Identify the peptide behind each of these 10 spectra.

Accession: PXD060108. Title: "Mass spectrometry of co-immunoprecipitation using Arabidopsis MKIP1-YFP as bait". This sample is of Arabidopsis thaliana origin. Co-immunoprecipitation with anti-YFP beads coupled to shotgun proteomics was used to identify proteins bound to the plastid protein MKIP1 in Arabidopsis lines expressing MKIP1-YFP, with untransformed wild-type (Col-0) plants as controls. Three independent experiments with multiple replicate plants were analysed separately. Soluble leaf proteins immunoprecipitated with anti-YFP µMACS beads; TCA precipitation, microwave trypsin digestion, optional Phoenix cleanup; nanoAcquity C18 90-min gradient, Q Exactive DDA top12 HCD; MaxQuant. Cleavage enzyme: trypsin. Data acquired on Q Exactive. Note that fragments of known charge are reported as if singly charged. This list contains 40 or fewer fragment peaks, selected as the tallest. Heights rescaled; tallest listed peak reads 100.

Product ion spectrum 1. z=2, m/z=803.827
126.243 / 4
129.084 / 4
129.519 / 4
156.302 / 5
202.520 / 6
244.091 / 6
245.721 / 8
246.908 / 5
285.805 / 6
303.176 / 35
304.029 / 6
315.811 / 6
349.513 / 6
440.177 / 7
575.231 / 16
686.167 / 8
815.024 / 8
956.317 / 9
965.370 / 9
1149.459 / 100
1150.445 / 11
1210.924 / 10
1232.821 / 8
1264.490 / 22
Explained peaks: [(303.176, "y2"), (965.370, "y8"), (1149.459, "y10"), (575.231, "y10²⁺"), (1264.490, "y11"), (244.091, "b2"), (440.177, "b4-H2O")]
Possible identities:
#1 QDVDPSEDDSTDQR (0.90)
Modifications: none
Molecular formula: C61H95N19O32
Share of listed intensity explained: 63%
Measured neutral mass: 1605.639 Da

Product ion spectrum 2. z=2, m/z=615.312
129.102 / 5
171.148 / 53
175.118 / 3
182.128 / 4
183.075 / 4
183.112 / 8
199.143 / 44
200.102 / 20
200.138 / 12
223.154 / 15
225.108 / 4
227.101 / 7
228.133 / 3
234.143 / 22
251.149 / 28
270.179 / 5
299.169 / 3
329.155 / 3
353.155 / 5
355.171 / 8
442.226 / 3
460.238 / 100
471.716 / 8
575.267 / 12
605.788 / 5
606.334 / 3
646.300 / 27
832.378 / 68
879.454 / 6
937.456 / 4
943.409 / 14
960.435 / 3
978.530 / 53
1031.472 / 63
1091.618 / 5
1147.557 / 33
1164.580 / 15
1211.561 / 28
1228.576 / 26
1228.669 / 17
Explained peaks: [(234.143, "y2"), (460.238, "y4"), (575.267, "y5"), (646.300, "y6"), (832.378, "y7"), (960.435, "y8"), (1031.472, "y9"), (199.143, "b2"), (270.179, "b3"), (129.102, "y1-H2O"), (442.226, "y4-H2O"), (943.409, "y8-NH3"), (471.716, "y8-H2O²⁺"), (171.148, "a2"), (200.102, "int AQ"), (227.101, "int PE"), (299.169, "int VAQ")]
Possible identities:
#1 VVAQWADPESK (0.99)
Modifications: none
Molecular formula: C55H84N14O18
Share of listed intensity explained: 61%
Measured neutral mass: 1228.609 Da

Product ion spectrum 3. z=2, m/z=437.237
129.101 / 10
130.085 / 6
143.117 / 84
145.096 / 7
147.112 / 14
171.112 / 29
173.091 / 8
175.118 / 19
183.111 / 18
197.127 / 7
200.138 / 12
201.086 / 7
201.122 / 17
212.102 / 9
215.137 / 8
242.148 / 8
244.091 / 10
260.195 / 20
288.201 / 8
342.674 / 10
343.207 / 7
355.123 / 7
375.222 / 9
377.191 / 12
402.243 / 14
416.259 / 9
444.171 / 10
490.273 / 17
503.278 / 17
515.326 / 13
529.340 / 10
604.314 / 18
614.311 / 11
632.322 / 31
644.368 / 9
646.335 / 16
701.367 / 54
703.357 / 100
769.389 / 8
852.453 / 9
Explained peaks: [(147.112, "y1"), (260.195, "y2"), (375.222, "y3"), (503.278, "y4"), (632.322, "y5"), (703.357, "y6"), (171.112, "b2"), (242.148, "b3"), (129.101, "y1-H2O"), (130.085, "y1-NH3"), (614.311, "y5-H2O"), (143.117, "a2"), (173.091, "int AE-CO"), (201.086, "int AE"), (244.091, "int QD"), (444.171, "int AEQD")]
Possible identities:
#1 GLAEQDLK (0.99)
Modifications: none
Molecular formula: C37H64N10O14
Share of listed intensity explained: 54%
Measured neutral mass: 872.459 Da

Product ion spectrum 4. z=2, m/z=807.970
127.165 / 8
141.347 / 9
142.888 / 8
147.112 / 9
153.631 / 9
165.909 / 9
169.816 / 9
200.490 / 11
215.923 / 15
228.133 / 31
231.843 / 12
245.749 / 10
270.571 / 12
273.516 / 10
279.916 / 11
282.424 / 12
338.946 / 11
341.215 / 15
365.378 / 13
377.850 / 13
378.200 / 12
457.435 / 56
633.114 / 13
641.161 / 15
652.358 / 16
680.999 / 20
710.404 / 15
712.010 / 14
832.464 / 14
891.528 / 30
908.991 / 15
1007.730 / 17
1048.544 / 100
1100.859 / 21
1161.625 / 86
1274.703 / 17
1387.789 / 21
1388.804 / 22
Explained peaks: [(147.112, "y1"), (832.464, "y7"), (1048.544, "y9"), (1161.625, "y10"), (1274.703, "y11"), (1387.789, "y12"), (228.133, "b2"), (341.215, "b3"), (1388.804, "y12 isotope")]
Possible identities:
#1 QVILLSETIQELTK (0.90)
Modifications: none
Molecular formula: C72H127N17O24
Share of listed intensity explained: 43%
Measured neutral mass: 1613.925 Da

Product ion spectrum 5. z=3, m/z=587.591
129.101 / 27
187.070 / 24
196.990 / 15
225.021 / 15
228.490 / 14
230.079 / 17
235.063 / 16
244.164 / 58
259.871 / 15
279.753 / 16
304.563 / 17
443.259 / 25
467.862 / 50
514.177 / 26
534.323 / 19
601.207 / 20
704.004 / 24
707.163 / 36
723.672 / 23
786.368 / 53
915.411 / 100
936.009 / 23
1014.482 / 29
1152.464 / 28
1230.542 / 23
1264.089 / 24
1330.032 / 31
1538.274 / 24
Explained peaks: [(244.164, "y2"), (443.259, "y4"), (786.368, "y7"), (915.411, "y8"), (1014.482, "y9"), (187.070, "b2"), (129.101, "y1-H2O"), (514.177, "b5-H2O"), (601.207, "b6-H2O")]
Possible identities:
#1 ADESESQVENNDAQPK (0.90)
Modifications: none
Molecular formula: C69H109N21O33
Share of listed intensity explained: 46%
Measured neutral mass: 1759.751 Da

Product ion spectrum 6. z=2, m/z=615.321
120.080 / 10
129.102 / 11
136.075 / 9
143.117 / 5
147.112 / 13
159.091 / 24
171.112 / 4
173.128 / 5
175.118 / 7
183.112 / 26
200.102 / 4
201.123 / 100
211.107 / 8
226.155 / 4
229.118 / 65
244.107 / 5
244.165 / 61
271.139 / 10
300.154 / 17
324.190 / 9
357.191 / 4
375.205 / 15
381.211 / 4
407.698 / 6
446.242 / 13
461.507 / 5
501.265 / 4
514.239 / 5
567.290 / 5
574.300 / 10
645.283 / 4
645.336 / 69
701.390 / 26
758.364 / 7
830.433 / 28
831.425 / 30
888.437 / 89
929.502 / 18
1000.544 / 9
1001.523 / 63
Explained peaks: [(147.112, "y1"), (244.165, "y2"), (375.205, "y3"), (446.242, "y4"), (574.300, "y5"), (645.336, "y6"), (888.437, "y8"), (1001.523, "y9"), (501.265, "y9²⁺"), (229.118, "b2"), (129.102, "y1-H2O"), (226.155, "y2-H2O"), (357.191, "y3-H2O"), (407.698, "y7-NH3²⁺"), (211.107, "b2-H2O"), (324.190, "b3-H2O"), (381.211, "b4-H2O"), (567.290, "b5-H2O"), (201.123, "a2"), (143.117, "int LG-CO"), (171.112, "int LG"), (200.102, "int AQ"), (244.107, "int GW"), (271.139, "int AQA"), (159.091, "W immonium")]
Possible identities:
#1 EVLGWAQAMPK (0.99)
Modifications: none
Molecular formula: C56H88N14O15S
Share of listed intensity explained: 75%
Measured neutral mass: 1228.627 Da

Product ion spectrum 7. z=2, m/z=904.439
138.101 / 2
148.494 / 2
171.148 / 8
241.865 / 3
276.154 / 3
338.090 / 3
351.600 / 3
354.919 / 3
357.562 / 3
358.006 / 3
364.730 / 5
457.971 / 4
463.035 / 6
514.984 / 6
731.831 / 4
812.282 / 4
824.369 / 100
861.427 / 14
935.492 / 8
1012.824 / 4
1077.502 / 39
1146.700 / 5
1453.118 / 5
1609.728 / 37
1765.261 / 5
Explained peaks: [(276.154, "y2"), (861.427, "y8"), (1077.502, "y10"), (731.831, "y14²⁺"), (1609.728, "y15"), (171.148, "a2")]
Possible identities:
#1 VVFGDNVTDGGKDDLEK (0.90)
Modifications: none
Molecular formula: C77H122N20O30
Share of listed intensity explained: 38%
Measured neutral mass: 1806.863 Da

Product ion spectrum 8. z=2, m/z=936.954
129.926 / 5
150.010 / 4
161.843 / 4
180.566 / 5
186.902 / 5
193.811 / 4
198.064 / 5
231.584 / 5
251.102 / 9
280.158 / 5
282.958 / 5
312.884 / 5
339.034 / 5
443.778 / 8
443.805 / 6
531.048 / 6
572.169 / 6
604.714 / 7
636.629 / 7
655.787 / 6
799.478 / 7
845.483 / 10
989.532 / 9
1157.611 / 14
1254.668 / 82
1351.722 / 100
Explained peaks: [(989.532, "y9"), (1157.611, "y11"), (1254.668, "y12"), (1351.722, "y13"), (251.102, "a2")]
Possible identities:
#1 DYQDPPPAPFIDGAELK (0.90)
Modifications: none
Molecular formula: C86H125N19O28
Share of listed intensity explained: 64%
Measured neutral mass: 1871.893 Da

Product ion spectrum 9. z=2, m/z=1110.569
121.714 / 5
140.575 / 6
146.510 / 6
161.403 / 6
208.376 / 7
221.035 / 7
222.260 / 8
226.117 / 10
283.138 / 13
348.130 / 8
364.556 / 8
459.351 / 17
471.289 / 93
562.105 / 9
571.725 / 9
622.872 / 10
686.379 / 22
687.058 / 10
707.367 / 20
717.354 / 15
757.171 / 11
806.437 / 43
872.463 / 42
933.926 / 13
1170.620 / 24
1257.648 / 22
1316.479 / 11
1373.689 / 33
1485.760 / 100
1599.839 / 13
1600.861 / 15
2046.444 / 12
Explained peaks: [(471.289, "y4"), (686.379, "y7"), (872.463, "y8"), (1170.620, "y11"), (1257.648, "y12"), (1485.760, "y14"), (226.117, "b3-H2O"), (717.354, "b7-H2O")]
Possible identities:
#1 TAATNYLLDSGIQWGSAPQVK (0.90)
Modifications: none
Molecular formula: C99H154N26O32
Share of listed intensity explained: 52%
Measured neutral mass: 2219.123 Da

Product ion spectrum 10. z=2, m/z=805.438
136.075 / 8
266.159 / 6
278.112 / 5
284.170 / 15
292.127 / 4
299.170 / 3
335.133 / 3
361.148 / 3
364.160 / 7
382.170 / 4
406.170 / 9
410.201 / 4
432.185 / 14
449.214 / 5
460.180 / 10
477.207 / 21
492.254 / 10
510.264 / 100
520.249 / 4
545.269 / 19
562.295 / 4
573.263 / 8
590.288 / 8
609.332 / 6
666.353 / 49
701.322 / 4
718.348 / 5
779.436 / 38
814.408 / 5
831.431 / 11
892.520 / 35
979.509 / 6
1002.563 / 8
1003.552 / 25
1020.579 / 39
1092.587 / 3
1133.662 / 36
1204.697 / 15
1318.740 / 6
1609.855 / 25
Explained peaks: [(284.170, "y2"), (510.264, "y4"), (609.332, "y5"), (666.353, "y6"), (779.436, "y7"), (892.520, "y8"), (1020.579, "y9"), (1133.662, "y10"), (1204.697, "y11"), (1318.740, "y12"), (292.127, "b3"), (406.170, "b4"), (477.207, "b5"), (590.288, "b6"), (718.348, "b7"), (831.431, "b8"), (266.159, "y2-H2O"), (492.254, "y4-H2O"), (1002.563, "y9-H2O"), (1003.552, "y9-NH3"), (460.180, "b5-NH3"), (573.263, "b6-NH3"), (701.322, "b7-NH3"), (814.408, "b8-NH3"), (449.214, "a5"), (562.295, "a6"), (1609.855, "precursor"), (278.112, "int YN"), (299.170, "int NAI"), (335.133, "int GYN"), (364.160, "int PEH"), (136.075, "Y immonium")]
Possible identities:
#1 AGYNAIQLIGVPEHK (0.99)
Modifications: none
Molecular formula: C73H116N20O21
Share of listed intensity explained: 90%
Measured neutral mass: 1608.861 Da